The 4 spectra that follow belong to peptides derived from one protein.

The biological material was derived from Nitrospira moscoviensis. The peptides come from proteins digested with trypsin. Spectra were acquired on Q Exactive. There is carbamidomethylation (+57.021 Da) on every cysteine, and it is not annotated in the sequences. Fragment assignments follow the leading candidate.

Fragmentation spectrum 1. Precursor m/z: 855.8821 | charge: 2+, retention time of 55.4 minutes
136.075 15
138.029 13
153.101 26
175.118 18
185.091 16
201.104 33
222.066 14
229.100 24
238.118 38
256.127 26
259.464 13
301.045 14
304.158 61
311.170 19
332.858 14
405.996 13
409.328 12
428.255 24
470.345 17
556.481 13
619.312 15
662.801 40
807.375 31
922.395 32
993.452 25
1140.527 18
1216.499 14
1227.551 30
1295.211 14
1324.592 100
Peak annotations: 175.118 = y1; 185.091 = int PS; 201.104 = int PM-CO; 229.100 = int PM; 238.118 = b3-H2O; 256.127 = b3; 304.158 = y2; 619.312 = y5; 662.801 = y12^2; 807.375 = y7; 922.395 = y8; 993.452 = y9; 1140.527 = y10; 1227.551 = y11; 1324.592 = y12
Top hit: GTPMPSFADSTTVDER
Reliability: 99%

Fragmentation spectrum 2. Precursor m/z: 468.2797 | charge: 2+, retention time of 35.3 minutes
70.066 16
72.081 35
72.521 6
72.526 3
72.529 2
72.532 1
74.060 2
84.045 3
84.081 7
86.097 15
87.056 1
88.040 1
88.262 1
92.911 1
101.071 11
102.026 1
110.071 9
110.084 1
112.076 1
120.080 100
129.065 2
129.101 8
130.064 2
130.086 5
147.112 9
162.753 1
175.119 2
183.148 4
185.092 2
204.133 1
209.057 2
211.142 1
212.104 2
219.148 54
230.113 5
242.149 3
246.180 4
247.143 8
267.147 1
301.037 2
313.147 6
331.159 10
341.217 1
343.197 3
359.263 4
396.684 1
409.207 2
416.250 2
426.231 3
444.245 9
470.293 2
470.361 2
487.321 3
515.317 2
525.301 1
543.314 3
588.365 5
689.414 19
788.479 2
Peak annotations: 72.081 = immonium V; 74.060 = immonium T; 84.045 = immonium Q-NH3; 84.081 = immonium K-NH3; 86.097 = immonium L/I; 101.071 = immonium Q; 120.080 = immonium F; 129.101 = y1-H2O; 130.086 = y1-NH3; 147.112 = y1; 219.148 = a2; 230.113 = int TQ; 242.149 = int QL; 246.180 = y2; 247.143 = b2; 313.147 = int TTQ-H2O; 331.159 = int TTQ; 341.217 = int QLV; 343.197 = int TQL; 359.263 = y3; 444.245 = int TTQL; 470.293 = y4-NH3; 487.321 = y4; 588.365 = y5; 689.414 = y6; 788.479 = y7
Top hit: FVTTQLVK
Reliability: 99%

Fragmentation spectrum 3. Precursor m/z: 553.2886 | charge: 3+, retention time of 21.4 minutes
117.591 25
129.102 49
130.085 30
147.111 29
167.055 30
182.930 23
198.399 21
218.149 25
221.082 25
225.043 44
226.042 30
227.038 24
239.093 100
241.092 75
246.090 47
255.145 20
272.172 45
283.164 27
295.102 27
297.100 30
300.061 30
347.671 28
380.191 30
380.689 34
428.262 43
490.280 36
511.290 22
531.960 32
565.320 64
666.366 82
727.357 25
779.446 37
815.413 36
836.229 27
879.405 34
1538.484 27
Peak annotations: 255.145 = y2-NH3; 272.172 = y2; 283.164 = y4^2; 347.671 = b6^2; 428.262 = y3; 490.280 = b4; 531.960 = parent-CH4SO^3; 565.320 = y4; 666.366 = y5; 779.446 = y6; 815.413 = b8-CH4SO; 879.405 = b8
Top hit: RYVAM[Oxidation]GGQITHK[Formyl]PR
Reliability: 90%

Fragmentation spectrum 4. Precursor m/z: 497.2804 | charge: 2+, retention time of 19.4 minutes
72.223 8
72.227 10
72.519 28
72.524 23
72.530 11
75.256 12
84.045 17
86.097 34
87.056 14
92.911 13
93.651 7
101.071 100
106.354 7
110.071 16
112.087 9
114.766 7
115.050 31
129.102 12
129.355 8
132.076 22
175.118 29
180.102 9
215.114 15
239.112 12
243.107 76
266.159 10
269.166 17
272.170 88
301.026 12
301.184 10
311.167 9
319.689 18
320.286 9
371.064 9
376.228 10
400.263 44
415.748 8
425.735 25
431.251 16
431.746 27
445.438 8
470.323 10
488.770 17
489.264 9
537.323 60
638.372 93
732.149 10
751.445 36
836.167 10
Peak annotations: 84.045 = immonium Q-NH3; 86.097 = immonium L/I; 87.056 = a2; 101.071 = immonium Q; 110.071 = immonium H; 112.087 = immonium R-NH3; 115.050 = b2; 175.118 = y1; 215.114 = a3; 239.112 = int TH; 243.107 = b3; 266.159 = int HK; 269.166 = y4^2; 272.170 = y2; 319.689 = y5^2; 376.228 = y6^2; 400.263 = y3; 431.251 = y7-H2O^2; 431.746 = y7-NH3^2; 488.770 = parent-NH3^2; 537.323 = y4; 638.372 = y5; 751.445 = y6
Top hit: GGQITHKPR
Reliability: 99%

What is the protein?
Putative Nitrite oxidoreductase, cytochrome c containing membrane subunit (NITMOv2_3640, A0A0K2GHE3).

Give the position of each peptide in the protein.
FVTTQLVK (151-158), GTPMPSFADSTTVDER (259-274), RYVAMGGQITHKPR (333-346), GGQITHKPR (338-346).

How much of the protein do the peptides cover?
6% coverage, from 38 of 591 residues.